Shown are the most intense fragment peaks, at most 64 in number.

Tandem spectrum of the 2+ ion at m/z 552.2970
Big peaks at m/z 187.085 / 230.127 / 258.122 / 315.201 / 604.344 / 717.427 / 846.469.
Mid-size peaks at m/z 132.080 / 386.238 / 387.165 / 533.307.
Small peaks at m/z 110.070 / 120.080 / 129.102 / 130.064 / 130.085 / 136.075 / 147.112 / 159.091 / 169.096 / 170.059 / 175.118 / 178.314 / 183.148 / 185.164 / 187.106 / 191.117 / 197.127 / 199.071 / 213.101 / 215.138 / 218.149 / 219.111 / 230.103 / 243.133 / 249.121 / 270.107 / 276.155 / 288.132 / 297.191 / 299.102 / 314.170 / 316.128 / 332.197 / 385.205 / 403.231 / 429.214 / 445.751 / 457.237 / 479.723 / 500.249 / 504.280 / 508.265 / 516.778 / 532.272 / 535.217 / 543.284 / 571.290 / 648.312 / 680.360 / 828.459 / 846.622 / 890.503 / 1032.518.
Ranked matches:
1) AWELAFAPAK - 0.99
Modified residues: none | Calculated monoisotopic mass: 1102.5811 Da | Matched intensity: 80% | Bonds covered: 9 of 9 | Neutral mass: 1102.579 Da | Residues whose order the peaks leave open: none
Fragment ions:
* 147.112 = y1
* 218.149 = y2
* 315.201 = y3
* 386.238 = y4
* 533.307 = y5
* 604.344 = y6
* 717.427 = y7
* 846.469 = y8
* 516.778 = y9++
* 258.122 = b2
* 387.165 = b3
* 500.249 = b4
* 571.290 = b5
* 129.102 = y1-H2O
* 130.085 = y1-NH3
* 297.191 = y3-H2O
* 828.459 = y8-H2O
* 508.265 = y9-NH3++
* 230.127 = a2
* 169.096 = int. AP
* 191.117 = int. AF-CO
* 215.138 = int. EL-CO
* 219.111 = int. AF
* 243.133 = int. EL
* 288.132 = int. WE-CO
* 314.170 = int. ELA
* 316.128 = int. WE
* 332.197 = int. LAF
* 403.231 = int. LAFA
* 429.214 = int. WEL
* 120.080 = imm(F)
* 159.091 = imm(W)

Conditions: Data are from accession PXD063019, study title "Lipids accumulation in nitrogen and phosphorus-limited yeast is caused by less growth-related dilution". Organisms in this study: Yarrowia lipolytica and Rhodotorula toruloides. Conditions of this sample: strain: IFO0880; material: cells; method: label-free data-dependent acquisition, Orbitrap Fusion Lumos. Proteins were digested with trypsin. The fragments were produced by HCD.